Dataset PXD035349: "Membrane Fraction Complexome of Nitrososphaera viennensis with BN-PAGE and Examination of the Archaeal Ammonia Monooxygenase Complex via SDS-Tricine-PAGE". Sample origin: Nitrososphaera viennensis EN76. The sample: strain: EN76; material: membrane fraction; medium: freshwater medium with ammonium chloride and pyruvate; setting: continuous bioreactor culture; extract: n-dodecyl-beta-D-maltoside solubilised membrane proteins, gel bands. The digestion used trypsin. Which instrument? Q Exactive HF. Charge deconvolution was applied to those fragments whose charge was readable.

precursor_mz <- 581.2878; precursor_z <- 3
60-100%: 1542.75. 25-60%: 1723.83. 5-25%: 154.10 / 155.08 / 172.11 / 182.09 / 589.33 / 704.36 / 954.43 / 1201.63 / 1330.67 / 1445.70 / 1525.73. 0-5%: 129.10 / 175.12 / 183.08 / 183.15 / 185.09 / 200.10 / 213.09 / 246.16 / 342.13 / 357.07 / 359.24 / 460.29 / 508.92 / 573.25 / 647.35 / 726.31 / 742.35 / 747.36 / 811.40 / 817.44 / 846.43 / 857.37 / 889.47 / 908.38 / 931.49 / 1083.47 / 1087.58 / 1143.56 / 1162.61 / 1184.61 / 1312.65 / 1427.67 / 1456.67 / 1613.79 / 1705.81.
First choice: QAPDENRNLDETLAR
P(correct): 0.99
Other possibilities: none
PTMs: none | Chemical formula: C70H116N24O28 | Error: +1.4 ppm | Share of listed intensity explained: 74% | Bonds covered: 14 of 14 | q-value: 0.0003 | Protein: A-type ATP synthase subunit B (atpB, A0A060HSU8) | Position in protein: 420-434 | Observed mass: 1740.842 Da
Ions assigned: 175.12 [y1], 246.16 [y2], 359.24 [y3], 460.29 [y4], 589.33 [y5], 704.36 [y6], 817.44 [y7], 931.49 [y8], 1087.58 [y9], 1201.63 [y10], 1330.67 [y11], 1445.70 [y12], 1542.75 [y13], 1613.79 [y14], 200.10 [b2], 1184.61 [y10-NH3], 1312.65 [y11-H2O], 1427.67 [y12-H2O], 1525.73 [y13-NH3], 182.09 [b2-H2O], 183.08 [b2-NH3], 908.38 [b8-NH3], 172.11 [a2], 185.09 [int PD-CO], 213.09 [int PD], 342.13 [int PDE], 726.31 [int PDENRN]